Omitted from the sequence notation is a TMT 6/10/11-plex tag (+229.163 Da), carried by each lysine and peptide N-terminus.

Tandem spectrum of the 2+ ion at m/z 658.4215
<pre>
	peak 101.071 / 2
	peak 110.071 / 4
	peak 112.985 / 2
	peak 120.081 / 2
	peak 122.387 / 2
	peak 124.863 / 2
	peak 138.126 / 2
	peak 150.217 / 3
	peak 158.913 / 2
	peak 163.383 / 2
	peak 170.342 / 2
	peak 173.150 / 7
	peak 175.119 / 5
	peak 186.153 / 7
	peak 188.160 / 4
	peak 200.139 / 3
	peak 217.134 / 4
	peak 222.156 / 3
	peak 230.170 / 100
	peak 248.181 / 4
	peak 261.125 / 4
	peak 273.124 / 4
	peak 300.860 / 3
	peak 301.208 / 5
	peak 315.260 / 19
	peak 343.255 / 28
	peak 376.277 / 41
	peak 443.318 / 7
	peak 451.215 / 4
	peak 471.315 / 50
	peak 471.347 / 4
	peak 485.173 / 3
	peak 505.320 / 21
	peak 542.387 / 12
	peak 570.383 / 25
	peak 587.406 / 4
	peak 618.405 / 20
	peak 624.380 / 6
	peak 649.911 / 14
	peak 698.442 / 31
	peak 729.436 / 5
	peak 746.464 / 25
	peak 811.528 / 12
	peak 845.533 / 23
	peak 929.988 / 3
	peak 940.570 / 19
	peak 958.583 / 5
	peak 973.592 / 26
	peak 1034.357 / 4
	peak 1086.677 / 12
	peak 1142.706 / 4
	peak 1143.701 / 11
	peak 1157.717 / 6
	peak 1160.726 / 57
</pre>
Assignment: LQVQLEK
Confidence: confident, 99%
Elemental formula: C54[13C]8H108N12[15N]2O16
Precursor error: +0.6 ppm
Backbone bonds with an ion: 6 of 6
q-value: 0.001
Protein match: Unconventional myosin-Vb (MYO5B, A0A8P0T007)
Observed mass: 1314.828 Da
Fragment assignments: 101.071 -> Imm-Q; 230.170 -> tag ion; 315.260 -> a1; 343.255 -> b1; 376.277 -> y1; 443.318 -> a2; 471.315 -> b2; 505.320 -> y2; 542.387 -> a3; 570.383 -> b3; 618.405 -> y3; 649.911 -> precursor-NH3(2+); 698.442 -> b4; 729.436 -> y4-NH3; 746.464 -> y4; 811.528 -> b5; 845.533 -> y5; 940.570 -> b6; 973.592 -> y6

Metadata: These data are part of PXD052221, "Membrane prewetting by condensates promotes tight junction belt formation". This one is from Canis lupus familiaris. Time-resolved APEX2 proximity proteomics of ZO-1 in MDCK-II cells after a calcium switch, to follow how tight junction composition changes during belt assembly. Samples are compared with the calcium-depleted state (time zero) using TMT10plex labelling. Sample details: strain: MDCK-II. Proteins were proteolysed with trypsin. MS/MS acquired on Orbitrap Fusion Lumos.